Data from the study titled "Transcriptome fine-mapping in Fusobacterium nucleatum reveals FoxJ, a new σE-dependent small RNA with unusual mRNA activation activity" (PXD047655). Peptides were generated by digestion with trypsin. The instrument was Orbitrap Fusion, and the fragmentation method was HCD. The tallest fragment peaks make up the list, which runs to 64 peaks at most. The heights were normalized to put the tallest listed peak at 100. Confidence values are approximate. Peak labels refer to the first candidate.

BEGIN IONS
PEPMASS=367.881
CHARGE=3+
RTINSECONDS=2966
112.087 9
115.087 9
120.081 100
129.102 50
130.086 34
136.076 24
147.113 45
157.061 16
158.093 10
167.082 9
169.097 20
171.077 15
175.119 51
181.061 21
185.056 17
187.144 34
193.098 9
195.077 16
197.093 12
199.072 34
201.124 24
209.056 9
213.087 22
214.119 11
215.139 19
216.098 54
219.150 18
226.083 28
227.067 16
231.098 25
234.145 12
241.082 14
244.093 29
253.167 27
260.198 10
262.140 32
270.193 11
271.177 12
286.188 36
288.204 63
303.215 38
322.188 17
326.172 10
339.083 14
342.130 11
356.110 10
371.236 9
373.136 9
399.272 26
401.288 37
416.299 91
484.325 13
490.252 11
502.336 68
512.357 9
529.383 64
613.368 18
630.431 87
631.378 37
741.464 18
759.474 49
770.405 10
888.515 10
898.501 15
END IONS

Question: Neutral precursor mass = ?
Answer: By the relation M = (m/z − 1.00728) × 3, M is 1100.621 Da.

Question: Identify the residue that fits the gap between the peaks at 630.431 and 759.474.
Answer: The gap equals 129.043 and corresponds to glutamate (E), which has a residue mass of 129.043.

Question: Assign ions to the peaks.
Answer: 147.11 is y1 +K | 303.22 is y2 +R | 416.30 is y3 +L | 529.38 is y4 +L | 630.43 is y5 +T | 759.47 is y6 +E | 888.52 is y7 +E | 214.12 is b2 +VN | 129.10 is y1-18 | 130.09 is y1-17 | 286.19 is y2-17 | 399.27 is y3-17 | 512.36 is y4-17 | 741.46 is y6-18 | 371.24 is y6-18^2+ | 197.09 is b2-17 | 373.14 is int. NEE | 484.33 is int. TLLR | 112.09 is imm. R-17

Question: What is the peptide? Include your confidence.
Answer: VNEETLLRK (confidence 0.99)

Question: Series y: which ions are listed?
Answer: y1, y2, y3, y4, y5, y6 and y7.

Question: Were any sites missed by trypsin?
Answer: 1, located after R8.

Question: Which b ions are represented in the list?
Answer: b2.

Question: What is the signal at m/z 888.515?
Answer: m/z 888.515 is labelled y7, which refers to the last 7 residues (EETLLRK), charge 1+.